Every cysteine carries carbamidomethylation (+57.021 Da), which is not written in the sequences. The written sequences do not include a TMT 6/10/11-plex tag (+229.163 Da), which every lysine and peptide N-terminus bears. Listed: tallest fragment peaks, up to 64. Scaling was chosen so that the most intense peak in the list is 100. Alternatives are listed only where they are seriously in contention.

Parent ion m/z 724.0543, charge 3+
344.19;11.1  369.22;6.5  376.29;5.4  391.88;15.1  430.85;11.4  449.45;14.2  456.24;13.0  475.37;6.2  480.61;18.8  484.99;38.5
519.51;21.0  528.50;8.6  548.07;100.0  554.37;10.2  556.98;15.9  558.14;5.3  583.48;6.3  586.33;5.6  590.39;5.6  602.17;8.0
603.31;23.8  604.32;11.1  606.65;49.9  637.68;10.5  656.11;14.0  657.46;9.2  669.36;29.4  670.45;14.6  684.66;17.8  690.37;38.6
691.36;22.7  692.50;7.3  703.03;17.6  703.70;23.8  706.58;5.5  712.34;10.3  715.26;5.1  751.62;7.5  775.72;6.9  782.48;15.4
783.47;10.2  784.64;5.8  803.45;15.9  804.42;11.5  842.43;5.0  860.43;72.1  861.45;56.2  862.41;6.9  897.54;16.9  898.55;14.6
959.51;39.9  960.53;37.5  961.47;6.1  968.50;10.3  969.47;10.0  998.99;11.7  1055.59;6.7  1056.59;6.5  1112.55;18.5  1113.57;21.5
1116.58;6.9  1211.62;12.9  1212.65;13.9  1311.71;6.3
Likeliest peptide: NPLDIDASGVVGLSFSGHR
Confidence: 99%
Modified residues: only the fixed ones
Error: +1.4 ppm
Share of listed intensity explained: 66%
Cleavages seen: 16 of 18
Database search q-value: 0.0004
Protein: F-box only protein 22 (FBXO22, Q8NEZ5)
Protein positions: 266-284
Precursor neutral mass: 2169.141 Da
Order taken from the database: P2-L3, G17-H18
Identified fragments:
- y3, 369.22
- y4, 456.24
- y5, 603.31
- y6, 690.37
- y7, 803.45
- y8, 860.43
- y8^2, 430.85
- y9, 959.51
- y9^2, 480.61
- y13^2, 637.68
- y15^2, 751.62
- b1, 344.19
- b3, 554.37
- b4, 669.36
- b5, 782.48
- b5^2, 391.88
- b6, 897.54
- b6^2, 449.45
- b7, 968.50
- b7^2, 484.99
- b8, 1055.59
- b9, 1112.55
- b9^2, 556.98
- b10, 1211.62
- b10^2, 606.65
- b11^2, 656.11
- b12^2, 684.66
- b18^2, 998.99
- y5-17, 586.33
- y8-18, 842.43
- b9-18^2, 548.07
- y5 iso1, 604.32
- b4 iso1, 670.45
- y6 iso1, 691.36

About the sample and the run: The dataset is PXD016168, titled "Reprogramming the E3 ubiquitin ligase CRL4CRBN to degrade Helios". The sample was obtained from Homo sapiens. The sample: run type: fraction series; strain: Jurkat; material: cells; health: T-cell acute lymphoblastic leukemia cell line; time: 4 hours; tmt channels: vehicle (DMSO) x3, ALV1 1 µM, ALV2 1 µM; fraction: 2. The digest was prepared with trypsin. Instrument and fragmentation method: Orbitrap Fusion Lumos, CID. MS2 resolution: low (0.5 m/z tolerance).